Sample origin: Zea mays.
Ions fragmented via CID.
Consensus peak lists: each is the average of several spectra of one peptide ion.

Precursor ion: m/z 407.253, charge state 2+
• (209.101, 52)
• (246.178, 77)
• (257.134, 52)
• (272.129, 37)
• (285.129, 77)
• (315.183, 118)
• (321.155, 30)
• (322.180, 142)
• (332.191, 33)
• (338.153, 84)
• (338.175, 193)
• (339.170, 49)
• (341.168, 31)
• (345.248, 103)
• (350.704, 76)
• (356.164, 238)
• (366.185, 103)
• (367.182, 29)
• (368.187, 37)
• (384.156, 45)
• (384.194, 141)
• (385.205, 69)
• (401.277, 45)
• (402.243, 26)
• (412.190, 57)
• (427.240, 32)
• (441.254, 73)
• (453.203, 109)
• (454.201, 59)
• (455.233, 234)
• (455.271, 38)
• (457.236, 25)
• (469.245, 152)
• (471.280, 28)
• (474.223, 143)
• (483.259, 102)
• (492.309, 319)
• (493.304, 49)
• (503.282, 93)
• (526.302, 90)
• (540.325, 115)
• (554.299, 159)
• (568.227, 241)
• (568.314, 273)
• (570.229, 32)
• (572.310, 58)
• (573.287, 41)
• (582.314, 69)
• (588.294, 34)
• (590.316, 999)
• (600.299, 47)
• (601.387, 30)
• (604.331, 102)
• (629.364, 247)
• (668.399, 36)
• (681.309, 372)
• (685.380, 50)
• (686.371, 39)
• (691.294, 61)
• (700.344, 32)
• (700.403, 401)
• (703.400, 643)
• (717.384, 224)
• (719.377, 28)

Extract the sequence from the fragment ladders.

For the precursor at m/z 407.253 in charge state 2+, the neutral mass is 812.491 Da.

We read the y series from the C-terminus, starting from water plus a proton (19.018):
y2 246.178: +227.160 = a gap that may be K + V (this step gives no order)
y3 345.248: +99.070 = V
y4 492.309: +147.061 = F
y5 629.364: +137.055 = H
y6 700.403: +71.039 = A
Going from the last y ion to the whole peptide (MH+): 113.10 = L/I

Take a proton (1.007) as the start and read the b series from the N-terminus:
b(n) 322.180: +321.173 = an unassigned stretch
b(n) 469.245: +147.065 = F
b(n) 568.314: +99.069 = V
Gap between the last b ion and the whole peptide (MH+, less water): 227.17 = a gap that may be K + V (this step gives no order)

Together the steps give LAHFV{227.160}, with each open stretch written as its mass. L is written for L/I.

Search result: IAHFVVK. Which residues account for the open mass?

The gap of 227.160 is VK, calculated 227.163.
Whole peptide: calculated 812.491 Da, measured 812.491.

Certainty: 98%
Ions assigned: 246.178 (y2) | 345.248 (y3) | 492.309 (y4) | 629.364 (y5) | 315.183 (y5++) | 700.403 (y6) | 350.704 (y6++) | 322.180 (b3) | 469.245 (b4) | 568.314 (b5) | 441.254 (a4) | 540.325 (a5) | 356.164 (internal AHF) | 384.194 (internal HFV) | 455.233 (internal AHFV) | 483.259 (internal HFVV) | 493.304 (y4 isotope)